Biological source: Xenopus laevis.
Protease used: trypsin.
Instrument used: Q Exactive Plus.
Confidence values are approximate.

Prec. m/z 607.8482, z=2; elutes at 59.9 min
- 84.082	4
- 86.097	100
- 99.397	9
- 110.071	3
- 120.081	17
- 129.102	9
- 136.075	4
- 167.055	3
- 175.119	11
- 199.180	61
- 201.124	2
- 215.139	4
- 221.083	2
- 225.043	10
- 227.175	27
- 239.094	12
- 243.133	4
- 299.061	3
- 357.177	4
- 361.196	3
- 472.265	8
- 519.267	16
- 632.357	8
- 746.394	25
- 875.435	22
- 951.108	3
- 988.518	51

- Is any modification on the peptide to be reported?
  No modifications to list.

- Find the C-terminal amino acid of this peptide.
  That is arginine (R).

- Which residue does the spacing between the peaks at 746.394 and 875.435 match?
  Spacing 129.041 -> glutamate (E), residue mass 129.043.

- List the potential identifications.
  LILENLSAWR
Posterior probability: 99%
Also possible: none found

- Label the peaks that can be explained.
  86.097: immonium L/I | 175.119: y(1) | 199.180: a(2) | 201.124: int LS | 215.139: int LE-CO | 227.175: b(2) | 243.133: int LE | 357.177: int LEN | 361.196: y(2) | 519.267: y(4) | 632.357: y(5) | 746.394: y(6) | 875.435: y(7) | 988.518: y(8)